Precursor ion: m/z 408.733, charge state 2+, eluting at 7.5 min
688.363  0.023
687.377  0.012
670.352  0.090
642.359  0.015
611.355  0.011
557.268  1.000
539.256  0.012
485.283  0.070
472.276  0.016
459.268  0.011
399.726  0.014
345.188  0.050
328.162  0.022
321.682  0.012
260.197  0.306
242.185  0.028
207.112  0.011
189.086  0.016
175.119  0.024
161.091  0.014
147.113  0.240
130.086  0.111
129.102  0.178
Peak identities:
129.102: y1-H2O
130.086: y1-NH3
147.113: y1
161.091: a2
189.086: b2
242.185: y2-H2O
260.197: y2
328.162: b3-NH3
345.188: b3
399.726: p-H2O++
472.276: y4
539.256: b5-H2O
557.268: b5
611.355: y5-NH3
642.359: a6
670.352: b6
Assignment: STRPDIK
Confidence: 95%
Lower-ranked matches: none found
Chemical formula: C34H61N11O12 | Matched intensity: 93% | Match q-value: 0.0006 | Protein match: Pyruvate, phosphate dikinase (Amuc_1974, B2UNS1) | Protein's organism: Akkermansia muciniphila

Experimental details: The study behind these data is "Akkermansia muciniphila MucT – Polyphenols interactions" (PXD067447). Sample source (organism): Akkermansia muciniphila ATCC BAA-835. Conditions of this sample: strain: MucT (ATCC BAA-835); material: cells; medium: basal medium; treatment: vehicle control; time: 12 h. Proteins were subjected to digestion with trypsin. Measured on Orbitrap Exploris 480 (HCD).